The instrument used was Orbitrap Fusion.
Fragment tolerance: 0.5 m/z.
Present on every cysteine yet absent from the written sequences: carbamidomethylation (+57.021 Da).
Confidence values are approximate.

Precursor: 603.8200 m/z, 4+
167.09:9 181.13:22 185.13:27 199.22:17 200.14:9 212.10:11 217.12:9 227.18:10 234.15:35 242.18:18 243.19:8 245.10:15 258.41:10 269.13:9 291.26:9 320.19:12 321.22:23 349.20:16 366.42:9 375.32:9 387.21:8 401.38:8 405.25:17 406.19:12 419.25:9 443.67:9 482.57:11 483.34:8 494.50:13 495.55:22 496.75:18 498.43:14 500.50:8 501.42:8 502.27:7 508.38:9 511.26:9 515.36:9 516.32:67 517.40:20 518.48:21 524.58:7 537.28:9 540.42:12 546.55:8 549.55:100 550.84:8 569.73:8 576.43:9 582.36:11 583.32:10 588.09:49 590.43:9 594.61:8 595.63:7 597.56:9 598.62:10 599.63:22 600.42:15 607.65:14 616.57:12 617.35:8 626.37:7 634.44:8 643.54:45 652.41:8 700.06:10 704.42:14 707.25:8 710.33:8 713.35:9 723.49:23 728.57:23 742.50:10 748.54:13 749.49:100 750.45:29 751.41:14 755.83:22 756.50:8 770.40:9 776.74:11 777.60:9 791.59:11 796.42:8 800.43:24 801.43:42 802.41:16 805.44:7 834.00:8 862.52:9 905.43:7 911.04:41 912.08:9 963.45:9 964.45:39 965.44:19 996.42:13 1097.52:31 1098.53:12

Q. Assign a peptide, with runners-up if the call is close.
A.
* M[+15.9949]PGGPK[+8.0142]PGGGPGLSTPGGHPK[+8.0142]PPHR[+10.0083]: 99%

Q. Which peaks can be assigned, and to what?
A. y1 (185.13); a2 (217.12); b2 (245.10); y3 (419.25); y4 (516.32); y4 iso1 (517.40); y10^2 (549.55); b20^3 (588.09); y5-H2O or y12-H2O^2 (634.44); y12^2 (643.54); y5 (652.41); y13^2 (700.06); y14^2 (728.57); y6 (749.49); y6 iso1 (750.45); y16^2 (805.44); y17^2 (834.00); y18^2 (862.52); y19^2 (911.04); y10 (1097.52); y10 iso1 (1098.53)

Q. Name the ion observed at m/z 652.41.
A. m/z: 652.41 | Ion: y5 | Description: the last 5 residues (KPPHR), charge 1+

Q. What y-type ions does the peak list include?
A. y1, y3, y4, y5, y6, y10, y12, y13, y14, y16, y17, y18 and y19.